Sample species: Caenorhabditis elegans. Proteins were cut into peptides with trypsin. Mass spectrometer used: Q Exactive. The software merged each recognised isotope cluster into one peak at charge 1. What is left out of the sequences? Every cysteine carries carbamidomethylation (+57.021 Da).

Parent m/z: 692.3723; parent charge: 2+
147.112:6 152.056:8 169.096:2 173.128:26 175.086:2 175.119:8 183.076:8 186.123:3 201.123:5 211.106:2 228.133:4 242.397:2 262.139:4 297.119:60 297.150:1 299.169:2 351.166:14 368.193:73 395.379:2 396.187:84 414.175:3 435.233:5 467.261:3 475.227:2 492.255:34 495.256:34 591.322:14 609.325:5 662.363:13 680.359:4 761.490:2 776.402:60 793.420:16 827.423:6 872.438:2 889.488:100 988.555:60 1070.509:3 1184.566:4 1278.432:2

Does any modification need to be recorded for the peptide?
Yes, cyclisation to pyroglutamate on the N-terminus.

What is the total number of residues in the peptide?
It contains 13 residues.

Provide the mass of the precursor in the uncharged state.
It comes to 1382.730 Da, via (m/z − 1.00728) × 2.

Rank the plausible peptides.
  (pyro)-QANVVINAVGPYR (firm)

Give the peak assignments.
175.119  y1
183.076  b2
228.133  IN internal
297.119  b3
299.169  INA internal
368.193  a4
396.187  b4
435.233  y3
467.261  a5
475.227  y4-NH3
492.255  y4
495.256  b5
591.322  y5
662.363  y6
776.402  y7
793.420  b8
889.488  y8
988.555  y9

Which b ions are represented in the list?
b2, b3, b4, b5 and b8.

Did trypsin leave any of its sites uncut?
None were missed.

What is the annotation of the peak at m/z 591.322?
You are looking at y5 at m/z 591.322, which corresponds to the last 5 residues (VGPYR), charge 1+.